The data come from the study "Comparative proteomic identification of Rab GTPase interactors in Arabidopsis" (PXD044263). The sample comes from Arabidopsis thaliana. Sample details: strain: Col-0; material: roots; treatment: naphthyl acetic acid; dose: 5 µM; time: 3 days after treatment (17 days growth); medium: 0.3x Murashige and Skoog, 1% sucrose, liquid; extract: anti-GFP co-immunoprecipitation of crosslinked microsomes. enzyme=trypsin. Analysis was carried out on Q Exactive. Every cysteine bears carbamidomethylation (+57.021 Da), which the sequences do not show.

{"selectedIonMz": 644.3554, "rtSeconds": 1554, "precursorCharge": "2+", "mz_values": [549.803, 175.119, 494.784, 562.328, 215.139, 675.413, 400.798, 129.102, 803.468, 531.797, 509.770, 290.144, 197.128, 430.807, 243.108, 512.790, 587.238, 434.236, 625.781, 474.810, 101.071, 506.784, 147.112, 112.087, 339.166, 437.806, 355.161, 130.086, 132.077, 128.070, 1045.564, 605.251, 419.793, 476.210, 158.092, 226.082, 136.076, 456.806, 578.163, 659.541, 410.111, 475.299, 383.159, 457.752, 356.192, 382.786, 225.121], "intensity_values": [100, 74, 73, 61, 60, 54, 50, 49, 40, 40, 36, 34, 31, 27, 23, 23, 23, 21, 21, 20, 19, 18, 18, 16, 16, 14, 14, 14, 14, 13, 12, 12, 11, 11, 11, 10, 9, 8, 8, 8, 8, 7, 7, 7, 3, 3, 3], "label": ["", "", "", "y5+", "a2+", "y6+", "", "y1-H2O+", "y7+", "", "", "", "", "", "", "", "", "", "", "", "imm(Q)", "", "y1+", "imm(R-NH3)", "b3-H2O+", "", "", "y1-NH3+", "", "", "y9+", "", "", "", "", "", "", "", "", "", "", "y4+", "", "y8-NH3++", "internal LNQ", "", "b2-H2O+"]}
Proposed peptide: ELNQQISATRK
Certainty: 99%
PTMs: none; Elemental formula: C53H94N18O19; Calculated mass: 1286.6943 Da; Precursor error: +1.5 ppm; Bonds covered: 6 of 10; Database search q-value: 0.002; Observed mass: 1286.696 Da